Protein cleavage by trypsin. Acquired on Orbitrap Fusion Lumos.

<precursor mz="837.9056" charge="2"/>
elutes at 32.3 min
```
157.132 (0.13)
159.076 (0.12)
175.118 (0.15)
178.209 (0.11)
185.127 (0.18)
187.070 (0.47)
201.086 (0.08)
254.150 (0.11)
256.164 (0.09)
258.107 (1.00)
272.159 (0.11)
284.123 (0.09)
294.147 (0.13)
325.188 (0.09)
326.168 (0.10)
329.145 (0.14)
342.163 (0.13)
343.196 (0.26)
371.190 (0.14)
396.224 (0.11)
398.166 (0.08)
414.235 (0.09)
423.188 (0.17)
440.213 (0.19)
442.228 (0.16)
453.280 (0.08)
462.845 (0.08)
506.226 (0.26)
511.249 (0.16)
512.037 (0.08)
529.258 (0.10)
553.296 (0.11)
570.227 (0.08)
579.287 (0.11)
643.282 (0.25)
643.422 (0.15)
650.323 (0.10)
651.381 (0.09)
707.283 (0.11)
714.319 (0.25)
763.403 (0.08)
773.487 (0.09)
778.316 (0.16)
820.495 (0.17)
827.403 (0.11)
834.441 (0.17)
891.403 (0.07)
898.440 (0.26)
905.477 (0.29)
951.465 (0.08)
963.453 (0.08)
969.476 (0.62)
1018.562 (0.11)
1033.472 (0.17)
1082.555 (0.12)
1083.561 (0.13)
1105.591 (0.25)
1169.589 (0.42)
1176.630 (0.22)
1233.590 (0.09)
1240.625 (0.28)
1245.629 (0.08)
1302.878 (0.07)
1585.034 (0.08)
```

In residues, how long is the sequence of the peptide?
16 residues long.

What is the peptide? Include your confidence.
GEALASIAAIAHM[Oxidation]EM[Oxidation]K (0.99)

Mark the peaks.
159.076: a2, 187.070: b2, 254.150: internal-LAS-H2O, 256.164: internal-ALA, 258.107: b3, 272.159: internal-LAS, 294.147: y2, 343.196: a4, 371.190: b4, 414.235: a5, 423.188: y3, 442.228: b5, 506.226: y4-CH4SO, 511.249: b6-H2O, 529.258: b6, 553.296: b12^2+, 570.227: y4, 643.282: y5-CH4SO, 707.283: y5, 714.319: y6-CH4SO, 778.316: y6, 827.403: y7-CH4SO, 891.403: y7, 898.440: y8-CH4SO, 969.476: y9-CH4SO, 1033.472: y9, 1082.555: y10-CH4SO, 1083.561: y10-CH4SO iso1, 1105.591: b12, 1169.589: y11-CH4SO, 1233.590: y11, 1240.625: y12-CH4SO

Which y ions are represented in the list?
y2, y3, y4, y5, y6, y7, y9 and y11.